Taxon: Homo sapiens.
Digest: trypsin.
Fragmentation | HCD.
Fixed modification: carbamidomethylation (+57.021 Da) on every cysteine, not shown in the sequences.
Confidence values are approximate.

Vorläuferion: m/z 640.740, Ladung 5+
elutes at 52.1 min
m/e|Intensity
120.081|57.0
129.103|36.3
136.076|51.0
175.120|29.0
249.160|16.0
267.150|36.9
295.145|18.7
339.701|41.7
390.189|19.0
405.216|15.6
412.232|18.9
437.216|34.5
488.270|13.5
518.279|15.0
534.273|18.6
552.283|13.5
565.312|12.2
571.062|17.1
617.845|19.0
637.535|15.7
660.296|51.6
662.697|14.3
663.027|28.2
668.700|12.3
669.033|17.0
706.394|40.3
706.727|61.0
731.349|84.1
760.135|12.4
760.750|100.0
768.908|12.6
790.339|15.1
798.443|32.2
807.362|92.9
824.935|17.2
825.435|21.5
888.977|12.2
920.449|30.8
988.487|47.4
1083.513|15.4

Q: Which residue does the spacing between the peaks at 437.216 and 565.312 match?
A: Gap of 128.096 observed, consistent with residue mass 128.095 for lysine (K).

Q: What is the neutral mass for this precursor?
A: Applying (m/z − 1.00728) × 5 yields 3198.664 Da.

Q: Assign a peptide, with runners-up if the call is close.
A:
- GADKSSNFLYLQVKGEVEAKVEELKFDR: 99%

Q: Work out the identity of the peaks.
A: 120.081: imm. F, 136.076: imm. Y, 175.120: y1, 339.701: y5 2+, 405.216: int(YLQ), 412.232: y10 3+, 437.216: y3, 488.270: y12 3+, 518.279: y8 2+, 565.312: y4, 617.845: y10 2+, 660.296: b7, 668.700: y17 3+, 669.033: y17 3+ 13C, 706.394: y18 3+, 706.727: y18 3+ 13C, 760.750: y19 3+, 790.339: b8-NH3, 798.443: y20 3+, 807.362: b8, 824.935: y14 2+, 825.435: y14 2+ 13C, 888.977: y15 2+, 920.449: b9, 1083.513: b10

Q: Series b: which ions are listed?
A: b7, b8, b9 and b10.

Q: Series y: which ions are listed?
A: y1, y3, y4, y5, y8, y10, y12, y14, y15, y17, y18, y19 and y20.

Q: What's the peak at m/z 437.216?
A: The annotation at m/z 437.216 is y3, which stands for the last 3 residues (FDR), charge 1+.

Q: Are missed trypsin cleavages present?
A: 4 (after K4, K14, K20 and K25).